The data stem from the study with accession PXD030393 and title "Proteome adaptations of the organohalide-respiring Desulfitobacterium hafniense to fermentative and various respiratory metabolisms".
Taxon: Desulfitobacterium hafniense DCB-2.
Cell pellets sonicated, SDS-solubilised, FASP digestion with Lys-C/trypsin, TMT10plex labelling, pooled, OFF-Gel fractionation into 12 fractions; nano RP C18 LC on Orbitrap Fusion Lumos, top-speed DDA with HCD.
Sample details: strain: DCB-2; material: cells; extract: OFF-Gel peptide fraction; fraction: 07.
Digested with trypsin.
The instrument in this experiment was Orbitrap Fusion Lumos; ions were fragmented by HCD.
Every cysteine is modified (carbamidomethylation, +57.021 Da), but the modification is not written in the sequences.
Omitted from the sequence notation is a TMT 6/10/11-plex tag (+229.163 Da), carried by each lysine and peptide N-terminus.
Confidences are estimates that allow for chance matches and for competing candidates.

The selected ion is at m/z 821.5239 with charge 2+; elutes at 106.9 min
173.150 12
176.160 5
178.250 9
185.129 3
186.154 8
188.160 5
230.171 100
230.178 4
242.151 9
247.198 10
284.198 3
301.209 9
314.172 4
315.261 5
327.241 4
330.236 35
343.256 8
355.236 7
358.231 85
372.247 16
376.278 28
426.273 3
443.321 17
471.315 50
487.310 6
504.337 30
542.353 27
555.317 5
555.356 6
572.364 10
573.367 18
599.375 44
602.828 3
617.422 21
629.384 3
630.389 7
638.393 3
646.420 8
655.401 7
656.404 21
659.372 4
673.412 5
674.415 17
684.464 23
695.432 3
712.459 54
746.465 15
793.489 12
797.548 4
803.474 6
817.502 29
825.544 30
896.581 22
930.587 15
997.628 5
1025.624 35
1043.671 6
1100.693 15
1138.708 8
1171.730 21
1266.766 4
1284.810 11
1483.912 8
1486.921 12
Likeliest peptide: QIAGLIAEIQK 0.99
PTMs: only the fixed ones | Elemental formula: C69[13C]8H134N16[15N]2O20 | Calculated monoisotopic mass: 1641.0231 Da | Mass error: +6.2 ppm | Intensity explained: 75% | Protein's organism: Desulfitobacterium hafniense | Order not shown by the fragments: none
Fragment annotation: 185.13 (int IA), 230.17 (cleaved tag), 242.15 (int IQ), 284.20 (int GLI), 314.17 (int IAE), 330.24 (a1), 355.24 (int IAGL), 358.23 (b1), 376.28 (y1), 443.32 (a2), 471.32 (b2), 487.31 (y2-NH3), 504.34 (y2), 542.35 (b3), 599.38 (b4), 617.42 (y3), 684.46 (a5), 695.43 (b5-NH3), 712.46 (b5), 746.47 (y4), 797.55 (a6), 817.50 (y5), 825.54 (b6), 896.58 (b7), 930.59 (y6), 997.63 (a8), 1025.62 (b8), 1043.67 (y7), 1100.69 (y8), 1138.71 (b9), 1171.73 (y9), 1266.77 (b10), 1284.81 (y10)